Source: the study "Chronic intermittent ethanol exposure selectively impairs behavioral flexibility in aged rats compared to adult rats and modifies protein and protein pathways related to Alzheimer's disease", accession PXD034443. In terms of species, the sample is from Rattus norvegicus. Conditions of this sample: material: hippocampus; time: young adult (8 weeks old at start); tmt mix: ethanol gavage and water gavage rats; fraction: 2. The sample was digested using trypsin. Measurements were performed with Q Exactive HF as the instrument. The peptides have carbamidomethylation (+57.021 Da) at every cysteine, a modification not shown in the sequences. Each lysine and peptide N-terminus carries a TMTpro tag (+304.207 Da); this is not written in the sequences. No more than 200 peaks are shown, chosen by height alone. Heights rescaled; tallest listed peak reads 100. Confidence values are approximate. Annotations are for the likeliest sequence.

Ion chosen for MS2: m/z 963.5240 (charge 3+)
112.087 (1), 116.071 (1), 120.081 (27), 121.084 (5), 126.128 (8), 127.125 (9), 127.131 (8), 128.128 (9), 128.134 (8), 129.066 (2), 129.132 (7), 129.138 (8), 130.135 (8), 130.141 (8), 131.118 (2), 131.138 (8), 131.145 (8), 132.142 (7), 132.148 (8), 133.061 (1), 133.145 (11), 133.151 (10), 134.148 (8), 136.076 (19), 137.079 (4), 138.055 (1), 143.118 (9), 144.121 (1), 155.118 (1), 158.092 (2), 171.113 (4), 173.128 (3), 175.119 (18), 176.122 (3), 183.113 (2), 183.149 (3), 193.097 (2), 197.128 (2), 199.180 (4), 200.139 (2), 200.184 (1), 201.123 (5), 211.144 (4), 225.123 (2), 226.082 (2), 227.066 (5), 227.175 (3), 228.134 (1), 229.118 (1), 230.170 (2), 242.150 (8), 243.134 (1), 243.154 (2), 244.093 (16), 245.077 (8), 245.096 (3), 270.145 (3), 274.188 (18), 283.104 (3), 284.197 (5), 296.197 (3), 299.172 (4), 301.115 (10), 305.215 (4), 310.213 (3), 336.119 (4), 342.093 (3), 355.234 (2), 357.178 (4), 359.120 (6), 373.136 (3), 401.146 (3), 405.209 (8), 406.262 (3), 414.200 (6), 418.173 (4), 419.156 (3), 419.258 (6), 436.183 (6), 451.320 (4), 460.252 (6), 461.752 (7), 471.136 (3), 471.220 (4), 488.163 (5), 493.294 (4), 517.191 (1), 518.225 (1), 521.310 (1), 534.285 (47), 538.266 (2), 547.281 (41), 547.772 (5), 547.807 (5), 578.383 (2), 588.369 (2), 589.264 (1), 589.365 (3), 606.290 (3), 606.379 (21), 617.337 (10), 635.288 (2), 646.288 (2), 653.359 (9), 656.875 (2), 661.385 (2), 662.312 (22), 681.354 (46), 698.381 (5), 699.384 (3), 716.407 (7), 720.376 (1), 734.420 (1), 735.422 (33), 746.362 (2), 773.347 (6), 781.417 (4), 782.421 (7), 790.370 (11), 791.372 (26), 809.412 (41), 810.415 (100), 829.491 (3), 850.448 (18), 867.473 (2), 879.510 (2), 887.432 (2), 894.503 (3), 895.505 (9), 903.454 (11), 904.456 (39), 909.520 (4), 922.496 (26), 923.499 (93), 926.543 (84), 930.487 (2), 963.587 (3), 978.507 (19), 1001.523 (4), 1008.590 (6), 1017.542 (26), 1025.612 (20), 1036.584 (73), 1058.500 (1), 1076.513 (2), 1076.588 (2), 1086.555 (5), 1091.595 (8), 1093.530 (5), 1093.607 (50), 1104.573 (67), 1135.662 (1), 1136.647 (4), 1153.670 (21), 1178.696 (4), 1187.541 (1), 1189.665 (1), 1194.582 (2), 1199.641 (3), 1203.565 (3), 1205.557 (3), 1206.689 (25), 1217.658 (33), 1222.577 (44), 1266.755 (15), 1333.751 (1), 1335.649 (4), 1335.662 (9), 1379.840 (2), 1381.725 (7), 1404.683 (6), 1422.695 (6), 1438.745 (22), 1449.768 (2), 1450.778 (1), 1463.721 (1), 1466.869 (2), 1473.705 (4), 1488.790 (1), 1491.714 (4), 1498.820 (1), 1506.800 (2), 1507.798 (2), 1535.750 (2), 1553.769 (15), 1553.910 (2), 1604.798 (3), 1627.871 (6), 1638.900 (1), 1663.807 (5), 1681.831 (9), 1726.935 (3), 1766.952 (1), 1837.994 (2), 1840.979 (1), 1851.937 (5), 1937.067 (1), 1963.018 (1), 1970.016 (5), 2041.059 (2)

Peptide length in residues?
24 residues long.

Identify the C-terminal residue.
That is arginine (R).

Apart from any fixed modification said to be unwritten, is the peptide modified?
No, nothing to report.

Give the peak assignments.
112.087 imm R-NH3, 126.128 reporter ion, 127.125 reporter ion, 127.131 reporter ion, 128.128 reporter ion, 128.134 reporter ion, 129.132 reporter ion, 129.138 reporter ion, 130.135 reporter ion, 130.141 reporter ion, 131.138 reporter ion, 131.145 reporter ion, 132.142 reporter ion, 132.148 reporter ion, 133.145 reporter ion, 133.151 reporter ion, 134.148 reporter ion, 158.092 y1-NH3+, 175.119 y1+, 176.122 y1+ isotope, 228.134 int(VAG), 284.197 int(LVA), 305.215 tag ion, 310.213 int(VPL), 355.234 int(LLQ), 359.120 int(DQD), 373.136 int(EDQ), 406.262 b1+, 488.163 int(EDQD), 493.294 b2+, 578.383 a3+, 588.369 b3-H2O+, 606.379 b3+, 617.337 y6+, 716.407 y7+, 735.422 b4+, 829.491 y8+, 850.448 b5+, 909.520 y9-NH3+, 926.543 y9+, 978.507 b6+, 1008.590 y10-NH3+, 1025.612 y10+, 1076.513 b7-NH3+, 1093.530 b7+, 1135.662 y11-H2O+, 1136.647 y11-NH3+, 1153.670 y11+, 1194.582 a8+, 1205.557 b8-NH3+, 1222.577 b8+, 1266.755 y12+, 1335.662 b9+, 1379.840 y13+, 1404.683 b10-H2O+, 1422.695 b10+, 1466.869 y14+, 1491.714 b11-H2O+, 1553.910 y15+, 1604.798 b12-H2O+, 1963.018 b15+

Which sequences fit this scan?
TSIEDQDELSSLLQVPLVAGTVNR [high, 98%]

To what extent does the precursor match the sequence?
Computed m/z 963.5227, giving +1.3 ppm error.

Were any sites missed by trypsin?
No, none.

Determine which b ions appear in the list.
b1, b2, b3, b4, b5, b6, b7, b8, b9, b10 and b15.